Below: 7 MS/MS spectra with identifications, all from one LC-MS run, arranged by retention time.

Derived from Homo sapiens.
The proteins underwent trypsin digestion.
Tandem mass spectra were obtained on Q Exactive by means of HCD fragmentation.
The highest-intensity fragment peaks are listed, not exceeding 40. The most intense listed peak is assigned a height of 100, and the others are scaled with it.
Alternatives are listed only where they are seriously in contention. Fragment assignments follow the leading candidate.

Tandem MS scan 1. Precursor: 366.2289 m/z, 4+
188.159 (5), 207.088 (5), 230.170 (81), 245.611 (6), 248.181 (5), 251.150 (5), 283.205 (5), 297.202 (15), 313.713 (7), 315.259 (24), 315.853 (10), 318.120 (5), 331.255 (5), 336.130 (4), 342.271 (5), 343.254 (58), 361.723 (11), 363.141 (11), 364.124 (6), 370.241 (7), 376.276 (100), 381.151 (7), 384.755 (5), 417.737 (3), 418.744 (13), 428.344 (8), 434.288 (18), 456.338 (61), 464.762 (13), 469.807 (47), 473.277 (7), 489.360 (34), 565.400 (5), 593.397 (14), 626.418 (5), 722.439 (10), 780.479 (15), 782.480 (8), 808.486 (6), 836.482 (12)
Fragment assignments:
  230.170 intact tag
  251.150 LH internal
  297.202 b3++
  313.713 y3++
  315.259 a1+
  343.254 b1+
  361.723 b4++
  363.141 HEN-H2O internal
  376.276 y1+
  381.151 HEN internal
  418.744 b5++
  428.344 a2+
  456.338 b2+
  489.360 y2+
  565.400 a3+
  593.397 b3+
  626.418 y3+
  722.439 b4+
  808.486 a5+
  836.482 b5+
Proposed peptide: [+229.1629]-LLHENHLK[+229.1629]
ID confidence: 0.99
PTMs: a TMT 6/10/11-plex tag on the N-terminus and a TMT 6/10/11-plex tag on K8 | Theoretical neutral mass: 1460.8869 Da | Intensity explained: 73% | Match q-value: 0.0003 | Protein match: Anoctamin-6 (ANO6, Q4KMQ2)

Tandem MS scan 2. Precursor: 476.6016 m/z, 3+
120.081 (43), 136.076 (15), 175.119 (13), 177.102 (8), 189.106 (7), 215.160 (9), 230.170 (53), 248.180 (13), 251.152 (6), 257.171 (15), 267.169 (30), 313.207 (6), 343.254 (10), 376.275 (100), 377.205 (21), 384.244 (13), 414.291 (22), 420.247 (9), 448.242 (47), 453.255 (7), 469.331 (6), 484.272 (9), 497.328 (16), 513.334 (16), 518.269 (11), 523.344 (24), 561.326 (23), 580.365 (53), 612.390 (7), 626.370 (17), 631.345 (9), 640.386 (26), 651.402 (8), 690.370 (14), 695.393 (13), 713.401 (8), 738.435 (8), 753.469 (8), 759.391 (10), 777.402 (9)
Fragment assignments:
  120.081 immonium F
  230.170 intact tag
  376.275 y1+
  377.205 b1+
  384.244 b2-CH4SO+
  420.247 a2+
  448.242 b2+
  497.328 b3-CH4SO+
  523.344 y2+
  561.326 b3+
  580.365 y3+
  626.370 b4-CH4SO+
  651.402 y4+
  690.370 b4+
  713.401 b5-CH4SO+
  738.435 y5+
  759.391 b5-H2O+
  777.402 b5+
Proposed peptide: [+229.1629]-M[+15.9949]AIESAGFK[+229.1629]
ID confidence: 0.99
PTMs: a TMT 6/10/11-plex tag on the N-terminus, oxidation on M1 and a TMT 6/10/11-plex tag on K9 | Theoretical neutral mass: 1426.7896 Da | Intensity explained: 64% | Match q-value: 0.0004 | Protein match: Calpain-1 catalytic subunit (CAPN1, P07384)

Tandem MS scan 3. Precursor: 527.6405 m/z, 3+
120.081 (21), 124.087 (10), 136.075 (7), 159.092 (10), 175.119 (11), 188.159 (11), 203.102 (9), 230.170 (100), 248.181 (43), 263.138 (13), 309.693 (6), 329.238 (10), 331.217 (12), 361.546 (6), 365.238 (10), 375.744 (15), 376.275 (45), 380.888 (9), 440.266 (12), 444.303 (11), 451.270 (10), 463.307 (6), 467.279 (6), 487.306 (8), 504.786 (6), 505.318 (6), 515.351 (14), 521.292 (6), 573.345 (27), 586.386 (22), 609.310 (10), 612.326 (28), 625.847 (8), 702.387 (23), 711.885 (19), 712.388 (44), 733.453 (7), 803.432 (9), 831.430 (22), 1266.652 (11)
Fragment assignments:
  120.081 immonium F
  230.170 intact tag
  331.217 b1+
  375.744 y4++
  376.275 y1+
  440.266 y5++
  444.303 b2+
  504.786 y6++
  515.351 y2-NH3+
  573.345 b3+
  586.386 y3-NH3+
  625.847 y8++
  702.387 b4+
  733.453 y4-NH3+
  803.432 a5+
  831.430 b5+
Proposed peptide: [+229.1629]-TLEEEFARK[+229.1629]
ID confidence: 0.99
PTMs: a TMT 6/10/11-plex tag on the N-terminus and a TMT 6/10/11-plex tag on K9 | Theoretical neutral mass: 1579.8976 Da | Intensity explained: 53% | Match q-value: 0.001 | Protein match: STE20-like serine/threonine-protein kinase (SLK, Q9H2G2)

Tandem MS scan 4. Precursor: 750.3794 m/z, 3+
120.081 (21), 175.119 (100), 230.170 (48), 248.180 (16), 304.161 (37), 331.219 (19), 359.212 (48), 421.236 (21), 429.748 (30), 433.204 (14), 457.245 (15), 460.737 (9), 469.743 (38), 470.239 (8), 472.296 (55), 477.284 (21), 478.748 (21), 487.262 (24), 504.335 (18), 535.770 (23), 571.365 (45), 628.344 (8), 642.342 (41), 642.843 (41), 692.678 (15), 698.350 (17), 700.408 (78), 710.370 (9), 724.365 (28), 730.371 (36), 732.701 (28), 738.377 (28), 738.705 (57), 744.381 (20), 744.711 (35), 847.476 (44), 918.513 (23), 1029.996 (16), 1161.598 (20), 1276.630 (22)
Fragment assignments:
  120.081 immonium F
  175.119 y1+
  230.170 intact tag
  304.161 y2+
  331.219 a1+
  359.212 b1+
  421.236 y6-NH3++
  429.748 y6++
  433.204 y3+
  472.296 b2+
  478.748 y7-NH3++
  487.262 y7++
  535.770 y8-H2O++
  571.365 b3+
  700.408 b4+
  744.381 p-H2O+++
  744.711 p-NH3+++
  847.476 b5+
  918.513 b6+
  1161.598 b8+
  1276.630 b9+
Proposed peptide: [+229.1629]-ELVEFAQDDDRLREER
ID confidence: 0.90
PTMs: a TMT 6/10/11-plex tag on the N-terminus | Theoretical neutral mass: 2248.1287 Da | Intensity explained: 63% | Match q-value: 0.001 | Protein match: Clathrin interactor 1 (CLINT1, Q14677)

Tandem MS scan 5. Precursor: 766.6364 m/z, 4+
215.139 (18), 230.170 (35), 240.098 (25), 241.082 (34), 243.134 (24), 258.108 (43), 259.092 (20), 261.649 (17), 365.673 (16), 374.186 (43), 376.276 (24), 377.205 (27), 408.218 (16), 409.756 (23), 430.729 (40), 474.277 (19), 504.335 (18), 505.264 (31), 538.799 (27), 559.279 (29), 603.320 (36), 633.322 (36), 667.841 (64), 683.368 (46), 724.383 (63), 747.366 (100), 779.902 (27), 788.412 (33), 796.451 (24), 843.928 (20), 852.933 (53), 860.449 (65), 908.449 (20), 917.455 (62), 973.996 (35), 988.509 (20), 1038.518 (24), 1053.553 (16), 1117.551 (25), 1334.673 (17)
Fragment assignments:
  215.139 EL-CO internal
  230.170 intact tag
  240.098 QE-H2O internal
  241.082 EE-H2O internal
  243.134 EL internal
  258.108 QE internal
  259.092 EE internal
  376.276 y1+
  377.205 b1+
  409.756 y5++
  474.277 y6++
  504.335 y2+
  505.264 b2+
  538.799 y7++
  603.320 y8++
  633.322 b3+
  667.841 y9++
  683.368 b4-CH4SO+
  724.383 y10++
  747.366 b4+
  779.902 y11-NH3++
  788.412 y11++
  796.451 b5-CH4SO+
  843.928 y12-H2O++
  852.933 y12++
  860.449 b5+
  908.449 y13-H2O++
  917.455 y13++
  973.996 y14++
  988.509 b6+
  1038.518 y15++
  1053.553 b7-CH4SO+
  1117.551 b7+
  1334.673 y9+
Proposed peptide: [+229.1629]-M[+15.9949]QQNIQELEEQLEEEESARQK[+229.1629]
ID confidence: 0.99
PTMs: a TMT 6/10/11-plex tag on the N-terminus, oxidation on M1 and a TMT 6/10/11-plex tag on K21 | Theoretical neutral mass: 3062.5232 Da | Intensity explained: 88% | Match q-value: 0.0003 | Protein match: Myosin-9 (MYH9, P35579)

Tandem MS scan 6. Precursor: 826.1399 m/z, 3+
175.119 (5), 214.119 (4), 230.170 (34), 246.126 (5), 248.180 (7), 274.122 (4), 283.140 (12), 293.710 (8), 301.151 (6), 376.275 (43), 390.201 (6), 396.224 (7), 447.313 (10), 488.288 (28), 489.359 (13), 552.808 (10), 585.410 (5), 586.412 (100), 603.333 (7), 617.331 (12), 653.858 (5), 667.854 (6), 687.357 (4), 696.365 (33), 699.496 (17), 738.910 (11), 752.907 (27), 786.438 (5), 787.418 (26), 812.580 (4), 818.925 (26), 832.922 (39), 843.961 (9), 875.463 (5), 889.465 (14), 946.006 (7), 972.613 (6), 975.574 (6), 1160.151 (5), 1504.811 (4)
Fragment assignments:
  230.170 intact tag
  246.126 LC[+57.0215]-CO internal
  274.122 LC[+57.0215] internal
  293.710 y3++
  376.275 y1+
  390.201 b1+
  488.288 b4++
  489.359 y2+
  552.808 b5++
  586.412 y3+
  617.331 b6++
  667.854 b7++
  687.357 b8-H2O++
  696.365 b8++
  699.496 y4+
  752.907 b9++
  812.580 y5+
  832.922 b10++
  889.465 b11++
  946.006 b12++
  972.613 y6+
  975.574 b4+
  1504.811 b9+
Proposed peptide: [+229.1629]-C[+57.0215]IK[+229.1629]DEETGLC[+57.0215]LLPLK[+229.1629]
ID confidence: 0.99
PTMs: a TMT 6/10/11-plex tag on the N-terminus, carbamidomethylation on C1, a TMT 6/10/11-plex tag on K3, carbamidomethylation on C10 and a TMT 6/10/11-plex tag on K15 | Theoretical neutral mass: 2475.4049 Da | Intensity explained: 73% | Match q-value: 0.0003 | Protein match: Desmoplakin (DSP, P15924)

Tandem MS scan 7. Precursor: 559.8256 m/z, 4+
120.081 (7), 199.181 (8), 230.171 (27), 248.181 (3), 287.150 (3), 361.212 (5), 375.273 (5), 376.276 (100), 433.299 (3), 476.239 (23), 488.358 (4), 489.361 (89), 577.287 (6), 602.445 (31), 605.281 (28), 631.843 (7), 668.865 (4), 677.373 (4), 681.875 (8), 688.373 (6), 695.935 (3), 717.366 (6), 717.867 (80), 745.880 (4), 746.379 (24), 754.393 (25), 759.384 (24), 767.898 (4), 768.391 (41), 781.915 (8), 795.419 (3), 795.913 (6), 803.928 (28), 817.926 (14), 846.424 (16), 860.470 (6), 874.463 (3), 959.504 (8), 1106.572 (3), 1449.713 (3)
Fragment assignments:
  120.081 immonium F
  230.171 intact tag
  361.212 b1+
  376.276 y1+
  476.239 b2+
  489.361 y2+
  577.287 a3+
  602.445 y3+
  605.281 b3+
  631.843 b8++
  695.935 y10++
  717.867 b10++
  759.384 b11-H2O++
  768.391 b11++
  817.926 b12++
  846.424 b5+
  874.463 b13++
  959.504 b6+
  1106.572 b7+
Proposed peptide: [+229.1629]-MDELQLFRGDTVLLK[+229.1629]
ID confidence: 0.99
PTMs: a TMT 6/10/11-plex tag on the N-terminus and a TMT 6/10/11-plex tag on K15 | Theoretical neutral mass: 2235.2703 Da | Intensity explained: 76% | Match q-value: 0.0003 | Protein match: Transitional endoplasmic reticulum ATPase (VCP, P55072)